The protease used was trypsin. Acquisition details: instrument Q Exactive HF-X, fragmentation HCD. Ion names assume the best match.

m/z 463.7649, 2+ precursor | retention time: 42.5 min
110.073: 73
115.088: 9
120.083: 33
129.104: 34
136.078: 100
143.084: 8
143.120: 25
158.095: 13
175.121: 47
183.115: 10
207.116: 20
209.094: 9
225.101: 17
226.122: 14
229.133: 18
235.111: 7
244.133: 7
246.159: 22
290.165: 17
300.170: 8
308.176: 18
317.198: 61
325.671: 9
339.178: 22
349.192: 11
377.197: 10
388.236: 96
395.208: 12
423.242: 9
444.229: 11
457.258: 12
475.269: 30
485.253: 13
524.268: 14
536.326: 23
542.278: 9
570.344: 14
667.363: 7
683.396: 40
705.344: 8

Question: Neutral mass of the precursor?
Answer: First m/z − 1.00728, then × 2: 925.515 Da.

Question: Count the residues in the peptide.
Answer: Length: 7 residues.

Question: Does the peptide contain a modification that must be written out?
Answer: None.

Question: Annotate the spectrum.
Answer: 175.121: y1 +R, 423.242: y3 +TF, 536.326: y4 +L, 683.396: y5 +F, 244.133: b2 +DK, 158.095: y1-NH3, 226.122: b2-H2O, 120.083: F immonium

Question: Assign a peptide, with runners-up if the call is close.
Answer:
  DKFLTFR (prob. 0.98)

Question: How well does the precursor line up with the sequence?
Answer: From the calculated m/z, 463.7584, an error of +14.1 ppm follows.

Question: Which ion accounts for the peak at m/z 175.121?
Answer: The peak at m/z 175.121 is the ion y1, which here means the last residue (R), charge 1+.

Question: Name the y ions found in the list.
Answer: y1, y3, y4 and y5.